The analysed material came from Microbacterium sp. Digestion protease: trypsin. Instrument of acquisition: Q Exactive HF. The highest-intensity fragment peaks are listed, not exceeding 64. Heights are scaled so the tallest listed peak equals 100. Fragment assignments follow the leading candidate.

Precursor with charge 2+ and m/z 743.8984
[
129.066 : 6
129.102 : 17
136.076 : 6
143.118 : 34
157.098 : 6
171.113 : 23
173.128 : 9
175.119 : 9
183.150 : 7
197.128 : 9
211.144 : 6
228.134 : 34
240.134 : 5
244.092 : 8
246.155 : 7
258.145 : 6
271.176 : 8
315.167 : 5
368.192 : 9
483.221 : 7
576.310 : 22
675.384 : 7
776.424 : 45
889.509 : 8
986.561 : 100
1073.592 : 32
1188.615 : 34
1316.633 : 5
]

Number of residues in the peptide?
16 amino acid residues.

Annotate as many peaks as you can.
175.12 -> y1, 576.31 -> y6, 675.38 -> y7, 776.42 -> y8, 889.51 -> y9, 986.56 -> y10, 1073.59 -> y11, 1188.62 -> y12, 171.11 -> b2, 228.13 -> b3, 483.22 -> b6-H2O, 143.12 -> a2, 129.07 -> GA internal, 129.10 -> GV-CO internal, 157.10 -> GV internal, 183.15 -> PI-CO internal, 211.14 -> PI internal, 244.09 -> GAD internal, 315.17 -> SAGV internal

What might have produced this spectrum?
GLGADSPITVSSAGVR (0.99)

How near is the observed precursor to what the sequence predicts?
Taking 743.8966 as the calculated m/z, the error equals +2.4 ppm.